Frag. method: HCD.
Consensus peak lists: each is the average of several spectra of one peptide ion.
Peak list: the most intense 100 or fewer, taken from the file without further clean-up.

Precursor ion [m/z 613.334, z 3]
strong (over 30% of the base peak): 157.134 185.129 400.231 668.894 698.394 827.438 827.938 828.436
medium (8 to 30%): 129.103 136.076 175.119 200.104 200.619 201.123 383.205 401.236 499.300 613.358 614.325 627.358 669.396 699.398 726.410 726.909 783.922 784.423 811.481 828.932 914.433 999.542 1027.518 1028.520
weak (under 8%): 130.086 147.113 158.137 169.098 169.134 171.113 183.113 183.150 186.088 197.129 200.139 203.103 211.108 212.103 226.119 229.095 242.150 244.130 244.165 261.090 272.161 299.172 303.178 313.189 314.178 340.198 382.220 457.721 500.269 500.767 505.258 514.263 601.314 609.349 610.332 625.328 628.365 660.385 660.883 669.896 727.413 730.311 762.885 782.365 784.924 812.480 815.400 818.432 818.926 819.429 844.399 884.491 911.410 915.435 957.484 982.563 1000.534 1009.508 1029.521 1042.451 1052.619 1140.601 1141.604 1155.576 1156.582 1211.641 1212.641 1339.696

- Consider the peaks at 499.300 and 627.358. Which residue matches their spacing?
  Observed 128.058, residue mass 128.059, matched to glutamine (Q).

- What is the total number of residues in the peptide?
  A total of 18 residues.

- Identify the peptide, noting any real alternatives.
  1. ALSDDQRAGILAQVPAGR [firm]

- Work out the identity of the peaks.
  157.134 a2
158.137 a2 M+1
169.098 internal PA
169.134 internal VP-CO
171.113 internal GI
175.119 y1
183.113 internal LS-H2O
185.129 b2
197.129 internal VP
200.104 internal AQ
200.619 y4^2
201.123 internal LS
226.119 internal PAG
242.150 internal AGI
244.165 a3
272.161 b3
299.172 internal AQV
303.178 y3
313.189 internal LAQ
382.220 y4-H2O
383.205 y4-NH3
400.231 y4
401.236 y4 M+1
457.721 b9^2
499.300 y5
505.258 b10-H2O^2
514.263 b10^2
610.332 y6-NH3
627.358 y6
628.365 y6 M+1
660.385 y13-NH3^2
660.883 y13-NH3^2 M+1
668.894 y13^2
669.396 y13^2 M+1
669.896 y13^2 M+2
698.394 y7
699.398 y7 M+1
726.410 y14^2
726.909 y14^2 M+1
727.413 y14^2 M+2
783.922 y15^2
784.423 y15^2 M+1
784.924 y15^2 M+2
811.481 y8
812.480 y8 M+1
818.432 y16-H2O^2
818.926 y16-NH3^2
819.429 y16-NH3^2 M+1
827.438 y16^2
827.938 y16^2 M+1
828.436 y16^2 M+2
828.932 y16^2 M+3
914.433 b9
915.435 b9 M+1
1009.508 b10-H2O
1027.518 b10
1028.520 b10 M+1
1029.521 b10 M+2
1052.619 y11
1140.601 b11
1141.604 b11 M+1
1211.641 b12
1212.641 b12 M+1
1339.696 b13

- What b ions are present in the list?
  b2, b3, b9, b10, b11, b12 and b13.

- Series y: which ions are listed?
  y1, y3, y4, y5, y6, y7, y8, y11, y13, y14, y15 and y16.

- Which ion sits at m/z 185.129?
  Ion b2 is the peak at m/z 185.129: the first 2 residues (AL), charge 1+.

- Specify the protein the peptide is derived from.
  3-oxoacyl-[acyl-carrier-protein] reductase FabG (fabG, P0AEK2), residues 191 to 208.